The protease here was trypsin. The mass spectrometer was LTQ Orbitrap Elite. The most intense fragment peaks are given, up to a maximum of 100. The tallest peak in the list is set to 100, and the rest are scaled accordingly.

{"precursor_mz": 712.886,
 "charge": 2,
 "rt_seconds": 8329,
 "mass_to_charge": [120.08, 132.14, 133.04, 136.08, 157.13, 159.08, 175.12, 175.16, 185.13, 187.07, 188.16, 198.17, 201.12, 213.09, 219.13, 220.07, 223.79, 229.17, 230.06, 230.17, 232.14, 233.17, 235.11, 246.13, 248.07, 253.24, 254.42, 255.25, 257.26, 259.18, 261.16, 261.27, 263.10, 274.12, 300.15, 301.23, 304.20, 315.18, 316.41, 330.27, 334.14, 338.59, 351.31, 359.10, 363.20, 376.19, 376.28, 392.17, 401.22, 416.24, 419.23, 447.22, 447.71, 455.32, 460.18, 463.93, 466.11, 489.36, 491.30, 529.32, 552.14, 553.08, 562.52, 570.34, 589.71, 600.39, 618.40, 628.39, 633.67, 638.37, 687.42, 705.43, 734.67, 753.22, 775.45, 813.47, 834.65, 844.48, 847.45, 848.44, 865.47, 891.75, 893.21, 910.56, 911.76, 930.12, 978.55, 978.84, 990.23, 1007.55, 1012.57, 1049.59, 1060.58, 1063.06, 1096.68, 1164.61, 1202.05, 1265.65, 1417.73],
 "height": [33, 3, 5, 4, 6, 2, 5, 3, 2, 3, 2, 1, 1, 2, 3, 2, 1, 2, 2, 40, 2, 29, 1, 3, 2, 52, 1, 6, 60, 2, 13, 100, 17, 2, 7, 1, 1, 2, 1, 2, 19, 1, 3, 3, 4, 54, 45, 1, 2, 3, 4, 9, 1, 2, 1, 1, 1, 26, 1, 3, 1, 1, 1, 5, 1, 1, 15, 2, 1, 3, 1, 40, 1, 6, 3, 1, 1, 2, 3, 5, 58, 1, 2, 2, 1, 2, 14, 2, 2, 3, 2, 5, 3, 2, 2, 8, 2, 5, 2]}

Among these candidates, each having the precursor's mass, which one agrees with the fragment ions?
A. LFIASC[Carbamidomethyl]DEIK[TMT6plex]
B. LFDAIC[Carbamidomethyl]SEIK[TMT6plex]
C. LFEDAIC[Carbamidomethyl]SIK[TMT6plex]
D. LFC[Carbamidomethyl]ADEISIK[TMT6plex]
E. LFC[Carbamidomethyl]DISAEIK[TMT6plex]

B, LFDAIC[Carbamidomethyl]SEIK[TMT6plex].

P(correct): 99%
Assigned peaks: 376.28 is y1; 489.36 is y2; 618.40 is y3; 705.43 is y4; 865.47 is y5; 978.55 is y6; 1049.59 is y7; 1164.61 is y8; 261.16 is b2; 376.19 is b3; 447.22 is b4; 600.39 is y3-H2O; 687.42 is y4-H2O; 847.45 is y5-H2O; 848.44 is y5-NH3; 233.17 is a2; 419.23 is a4; 157.13 is int. AI-CO; 159.08 is int. DA-CO; 185.13 is int. AI; 187.07 is int. DA; 220.07 is int. C[Carbamidomethyl]S-CO; 230.06 is int. C[Carbamidomethyl]S-H2O; 235.11 is int. FD-CO; 246.13 is int. IC[Carbamidomethyl]-CO; 248.07 is int. C[Carbamidomethyl]S; 263.10 is int. FD; 274.12 is int. IC[Carbamidomethyl]; 300.15 is int. DAI; 334.14 is int. FDA; 120.08 is F immonium; 133.04 is C(cam) immonium; 230.17 is whole tag